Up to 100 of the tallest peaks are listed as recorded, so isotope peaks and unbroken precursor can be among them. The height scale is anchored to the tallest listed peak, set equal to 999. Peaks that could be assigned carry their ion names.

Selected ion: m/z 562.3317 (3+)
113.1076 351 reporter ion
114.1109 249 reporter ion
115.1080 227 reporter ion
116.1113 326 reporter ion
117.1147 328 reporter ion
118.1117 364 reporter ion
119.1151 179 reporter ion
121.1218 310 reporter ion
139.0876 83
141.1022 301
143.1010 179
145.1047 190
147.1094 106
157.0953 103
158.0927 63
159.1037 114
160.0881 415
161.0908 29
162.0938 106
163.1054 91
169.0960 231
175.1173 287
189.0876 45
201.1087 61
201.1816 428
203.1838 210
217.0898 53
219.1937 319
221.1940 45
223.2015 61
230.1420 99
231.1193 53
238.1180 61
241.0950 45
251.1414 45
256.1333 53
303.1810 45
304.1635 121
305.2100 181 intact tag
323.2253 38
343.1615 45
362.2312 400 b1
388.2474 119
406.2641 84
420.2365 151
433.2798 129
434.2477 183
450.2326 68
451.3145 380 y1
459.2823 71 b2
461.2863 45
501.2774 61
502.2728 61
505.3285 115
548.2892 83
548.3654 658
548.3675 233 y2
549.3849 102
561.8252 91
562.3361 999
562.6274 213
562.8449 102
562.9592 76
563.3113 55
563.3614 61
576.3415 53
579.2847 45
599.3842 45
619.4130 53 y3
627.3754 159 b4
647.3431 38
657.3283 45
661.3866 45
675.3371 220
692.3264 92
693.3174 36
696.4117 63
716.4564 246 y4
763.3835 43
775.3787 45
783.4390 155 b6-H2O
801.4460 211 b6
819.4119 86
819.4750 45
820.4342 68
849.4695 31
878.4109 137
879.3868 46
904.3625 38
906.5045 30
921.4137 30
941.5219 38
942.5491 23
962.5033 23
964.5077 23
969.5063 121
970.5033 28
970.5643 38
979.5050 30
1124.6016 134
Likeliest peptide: (itraq8)-GPPASSPAPAPK(itraq8), probability 99%
Modifications: an iTRAQ 8-plex tag on the N-terminus and an iTRAQ 8-plex tag on K12
Molecular formula: C62[13C]14H125N19[15N]2O21
Monoisotopic mass: 1683.9769 Da
Mass error: -2.2 ppm
Matched intensity: 32%
Backbone bonds with an ion: 8 of 11
From protein: Zyxin (ZYX, Q15942)
Species: Homo sapiens
Observed mass: 1683.973 Da
Residues the ladder does not order: P3-A4, P7-A8

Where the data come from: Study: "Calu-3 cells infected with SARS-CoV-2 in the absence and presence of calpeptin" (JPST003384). Species: Homo sapiens. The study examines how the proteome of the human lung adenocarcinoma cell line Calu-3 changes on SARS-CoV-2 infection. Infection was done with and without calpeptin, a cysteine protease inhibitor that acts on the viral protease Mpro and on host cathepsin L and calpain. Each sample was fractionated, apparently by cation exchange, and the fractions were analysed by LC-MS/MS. Recorded for this sample: strain: Calu-3; material: cells. Protease used: trypsin. Acquired on TripleTOF 5600.